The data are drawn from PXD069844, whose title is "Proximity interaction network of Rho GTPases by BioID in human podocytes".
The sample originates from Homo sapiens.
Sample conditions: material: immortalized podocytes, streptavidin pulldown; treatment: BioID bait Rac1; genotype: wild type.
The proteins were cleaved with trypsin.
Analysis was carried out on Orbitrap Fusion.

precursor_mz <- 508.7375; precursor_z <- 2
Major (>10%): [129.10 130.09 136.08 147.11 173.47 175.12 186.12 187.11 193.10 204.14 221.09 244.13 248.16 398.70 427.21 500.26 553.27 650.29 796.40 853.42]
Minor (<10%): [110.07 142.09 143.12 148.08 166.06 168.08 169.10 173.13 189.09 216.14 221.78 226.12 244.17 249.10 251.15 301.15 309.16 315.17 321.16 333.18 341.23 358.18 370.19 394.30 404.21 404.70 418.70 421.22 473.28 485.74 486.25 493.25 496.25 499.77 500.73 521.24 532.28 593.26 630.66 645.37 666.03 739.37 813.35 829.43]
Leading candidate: YGGK[+58.0055]GYEGK
Match probability: 75%
Not ruled out: none of these - 25%
Fragment annotation:
147.11 y1 +K
204.14 y2 +G
333.18 y3 +E
496.25 y4 +Y
553.27 y5 +G
739.37 y6 +K[+58.0055]
370.19 y6++
796.40 y7 +G
398.70 y7++
853.42 y8 +G
427.21 y8++
221.09 b2 +YG
521.24 b5 +GK[+58.0055]G
813.35 b7 +YE
129.10 y1-H2O
130.09 y1-NH3
186.12 y2-H2O
187.11 y2-NH3
315.17 y3-H2O
418.70 y8-NH3++
193.10 a2
493.25 a5
216.14 GK[+58.0055]-CO internal
244.13 GK[+58.0055] internal
301.15 GGK[+58.0055] internal
358.18 GGK[+58.0055]G internal
136.08 Imm-Y